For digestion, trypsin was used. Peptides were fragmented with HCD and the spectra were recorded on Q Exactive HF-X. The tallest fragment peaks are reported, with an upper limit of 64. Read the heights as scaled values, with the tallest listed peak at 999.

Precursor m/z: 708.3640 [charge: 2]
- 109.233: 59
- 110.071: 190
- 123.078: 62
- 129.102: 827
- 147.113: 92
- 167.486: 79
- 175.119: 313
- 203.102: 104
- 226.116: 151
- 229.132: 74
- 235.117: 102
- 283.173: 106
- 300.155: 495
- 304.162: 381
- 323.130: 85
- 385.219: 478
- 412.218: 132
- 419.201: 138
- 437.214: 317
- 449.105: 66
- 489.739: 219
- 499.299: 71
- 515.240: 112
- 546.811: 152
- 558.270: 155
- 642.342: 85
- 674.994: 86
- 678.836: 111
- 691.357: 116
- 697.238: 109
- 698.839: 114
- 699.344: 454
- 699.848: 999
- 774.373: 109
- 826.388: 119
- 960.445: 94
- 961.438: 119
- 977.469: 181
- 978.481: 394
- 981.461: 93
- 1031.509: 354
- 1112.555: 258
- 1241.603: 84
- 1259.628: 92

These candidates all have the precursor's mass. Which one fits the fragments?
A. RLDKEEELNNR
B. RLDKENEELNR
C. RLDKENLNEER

Best fit: C

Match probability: 0.95
Matched peaks: 175.119 y1; 304.162 y2; 385.219 b3; 699.848 parent-NH3++; 774.373 y6; 1031.509 y8; 1112.555 b9; 1241.603 b10; 1259.628 y10